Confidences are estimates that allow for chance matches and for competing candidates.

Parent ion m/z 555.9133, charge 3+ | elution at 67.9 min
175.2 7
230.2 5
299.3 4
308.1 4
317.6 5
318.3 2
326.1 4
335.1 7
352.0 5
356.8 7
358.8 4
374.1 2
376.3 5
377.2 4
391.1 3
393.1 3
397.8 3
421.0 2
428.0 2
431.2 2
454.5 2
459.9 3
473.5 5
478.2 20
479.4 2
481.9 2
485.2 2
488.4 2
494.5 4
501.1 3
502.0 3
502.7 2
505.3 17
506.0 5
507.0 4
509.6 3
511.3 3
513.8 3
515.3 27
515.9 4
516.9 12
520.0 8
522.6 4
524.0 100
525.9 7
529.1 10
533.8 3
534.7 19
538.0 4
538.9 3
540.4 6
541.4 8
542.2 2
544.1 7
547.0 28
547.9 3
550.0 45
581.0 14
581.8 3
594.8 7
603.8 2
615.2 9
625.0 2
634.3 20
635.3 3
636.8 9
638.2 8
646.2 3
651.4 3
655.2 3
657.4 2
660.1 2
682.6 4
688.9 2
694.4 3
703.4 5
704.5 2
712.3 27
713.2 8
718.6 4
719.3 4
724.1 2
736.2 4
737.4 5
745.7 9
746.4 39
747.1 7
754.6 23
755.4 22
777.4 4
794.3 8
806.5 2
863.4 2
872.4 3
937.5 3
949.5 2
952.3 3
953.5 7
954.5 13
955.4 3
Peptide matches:
1. [TMT6plex]-FQEC[Carbamidomethyl]C[Carbamidomethyl]PHSTDR | secure
PTMs: a TMT 6/10/11-plex tag on the N-terminus, carbamidomethylation on C4 and carbamidomethylation on C5
Formula: C65[13C]4H105N20[15N]O23S2
Precursor mass error: -3.4 ppm
Cleavages seen: 7 of 10
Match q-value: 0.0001
Peptide ends: one end was not made by the enzyme
Labelled peaks:
- y1, 175.2
- y4, 478.2
- y5, 615.2
- y6, 712.3
- y7, 872.4
- y8²⁺, 516.9
- y9²⁺, 581.0
- b2, 505.3
- b3, 634.3
- b4, 794.3
- b5, 954.5
- b10²⁺, 746.4
- prec-H2O³⁺, 550.0
- b3 13C, 635.3
- y6 13C, 713.2
- b5 13C, 955.4

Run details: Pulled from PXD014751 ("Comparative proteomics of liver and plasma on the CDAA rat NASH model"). The biological source of the sample is Rattus norvegicus. Sample conditions: strain: Han Wistar (RjHan:WI); time: 12 weeks on diet; diet: CDAA and CSAA animals mixed in one TMT plex. Digest: trypsin. Instrument: Orbitrap Fusion Lumos, CID. Fragment m/z values are accurate only to about 0.5.